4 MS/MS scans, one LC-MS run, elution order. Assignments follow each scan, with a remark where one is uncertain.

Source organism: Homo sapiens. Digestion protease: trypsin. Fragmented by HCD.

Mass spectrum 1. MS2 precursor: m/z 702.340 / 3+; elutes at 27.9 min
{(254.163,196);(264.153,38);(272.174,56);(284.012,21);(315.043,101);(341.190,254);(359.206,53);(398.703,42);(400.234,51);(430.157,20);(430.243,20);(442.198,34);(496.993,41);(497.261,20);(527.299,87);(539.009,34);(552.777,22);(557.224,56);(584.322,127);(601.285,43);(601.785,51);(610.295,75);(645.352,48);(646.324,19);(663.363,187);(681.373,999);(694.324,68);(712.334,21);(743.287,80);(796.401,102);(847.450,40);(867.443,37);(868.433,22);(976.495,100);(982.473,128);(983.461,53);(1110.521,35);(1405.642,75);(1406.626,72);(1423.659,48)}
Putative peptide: RPQTPTPSEQDADPGPASPR via the M+1 peak
Probability: 85%
Explained intensity: 82%
Observed mass: 2103.998 Da (M+1 peak)
Residues the ladder does not order: R1-P2, Q3-T6, P7-E9, P19-R20
Explained peaks: 254.163 [b2], 264.153 [y5^2], 272.174 [y2], 341.190 [b6^2], 359.206 [y3], 398.703 [y8^2], 430.157 [int(QDAD)], 430.243 [y4], 442.198 [int(PSEQ)], 527.299 [y5], 552.777 [b10-H2O^2], 557.224 [int(PSEQD)], 584.322 [y6], 610.295 [b11-H2O^2], 663.363 [b6-H2O], 681.373 [b6], 712.334 [b13^2], 796.401 [y8], 847.450 [b8-H2O], 867.443 [y9], 976.495 [b9-H2O], 982.473 [y10], 1110.521 [y11], 1405.642 [b13-H2O], 1406.626 [b13-NH3], 1423.659 [b13]

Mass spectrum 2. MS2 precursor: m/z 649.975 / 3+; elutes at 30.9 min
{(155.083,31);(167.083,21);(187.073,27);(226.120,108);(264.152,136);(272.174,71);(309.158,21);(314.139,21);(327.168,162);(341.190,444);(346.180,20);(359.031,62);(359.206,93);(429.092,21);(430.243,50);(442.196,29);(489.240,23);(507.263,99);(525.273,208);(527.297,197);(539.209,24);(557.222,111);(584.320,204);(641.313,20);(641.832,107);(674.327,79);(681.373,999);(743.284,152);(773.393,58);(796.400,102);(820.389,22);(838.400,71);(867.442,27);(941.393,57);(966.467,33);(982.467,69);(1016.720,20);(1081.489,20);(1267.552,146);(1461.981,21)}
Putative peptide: PQTPTPSEQDADPGPASPR
Probability: 99%
Explained intensity: 84%
Observed mass: 1946.903 Da
Residues the ladder does not order: P1-Q2, P4-T5, P6-E8, P18-R19
Explained peaks: 155.083 [int(PG)], 187.073 [int(DA)], 226.120 [b2], 264.152 [y5^2], 272.174 [y2], 309.158 [b3-H2O], 314.139 [int(PSE)], 327.168 [b3], 341.190 [y7^2], 359.206 [y3], 430.243 [y4], 442.196 [int(PSEQ)], 507.263 [b5-H2O], 525.273 [b5], 527.297 [y5], 557.222 [int(PSEQD)], 584.320 [y6], 681.373 [y7], 796.400 [y8], 820.389 [b8-H2O], 838.400 [b8], 867.442 [y9], 966.467 [b9], 982.467 [y10], 1081.489 [b10], 1267.552 [b12]

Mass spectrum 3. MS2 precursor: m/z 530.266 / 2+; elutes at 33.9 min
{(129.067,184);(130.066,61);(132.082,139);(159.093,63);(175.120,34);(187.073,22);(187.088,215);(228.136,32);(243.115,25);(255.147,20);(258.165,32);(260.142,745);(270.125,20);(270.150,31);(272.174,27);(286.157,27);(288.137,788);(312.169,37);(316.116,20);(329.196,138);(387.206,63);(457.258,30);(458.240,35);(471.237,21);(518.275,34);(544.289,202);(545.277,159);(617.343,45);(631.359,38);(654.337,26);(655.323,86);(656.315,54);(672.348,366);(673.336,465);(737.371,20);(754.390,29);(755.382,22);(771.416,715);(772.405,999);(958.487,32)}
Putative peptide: TWVQSQ[+0.9840]GPR
Probability: 60%
Close rivals: TWVQ[+0.9840]SQGPR (prob. 35%)
Observed mass: 1058.517 Da
Explained peaks for the leading candidate: 159.093 [immonium W], 175.120 [y1], 187.073 [int(Q[+0.9840]G)], 228.136 [int(VQ)], 255.147 [y2-NH3], 258.165 [int(WV-CO)], 260.142 [a2], 270.125 [b2-H2O], 272.174 [y2], 286.157 [int(WV)], 288.137 [b2], 312.169 [y3-NH3], 329.196 [y3], 387.206 [b3], 458.240 [y4], 471.237 [y8-NH3^2], 545.277 [y5], 655.323 [y6-H2O], 673.336 [y6], 754.390 [y7-H2O], 755.382 [y7-NH3], 772.405 [y7], 958.487 [y8]

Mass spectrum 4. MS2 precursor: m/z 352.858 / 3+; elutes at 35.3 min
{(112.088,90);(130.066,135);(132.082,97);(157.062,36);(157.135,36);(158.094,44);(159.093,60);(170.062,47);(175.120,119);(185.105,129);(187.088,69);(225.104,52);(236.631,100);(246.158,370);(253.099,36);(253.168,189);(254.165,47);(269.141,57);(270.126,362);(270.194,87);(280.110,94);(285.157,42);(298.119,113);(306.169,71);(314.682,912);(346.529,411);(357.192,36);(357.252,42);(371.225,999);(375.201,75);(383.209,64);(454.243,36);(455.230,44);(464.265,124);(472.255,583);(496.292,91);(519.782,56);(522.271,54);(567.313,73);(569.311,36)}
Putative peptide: Q[+0.9840]WLRPEAR
Probability: 98%
Explained intensity: 68%
Observed mass: 1055.552 Da
Residues the ladder does not order: none
Explained peaks: 112.088 [immonium R-NH3], 158.094 [y1-NH3], 159.093 [immonium W], 175.120 [y1], 236.631 [y4^2], 246.158 [y2], 254.165 [int(RP)], 270.194 [int(LR)], 298.119 [b2-H2O], 306.169 [y5-NH3^2], 314.682 [y5^2], 357.192 [y3-H2O], 371.225 [y6^2], 375.201 [y3], 383.209 [int(RPE)], 454.243 [y4-H2O], 455.230 [y4-NH3], 464.265 [y7^2], 472.255 [y4], 496.292 [int(LRPE)], 567.313 [b4-H2O]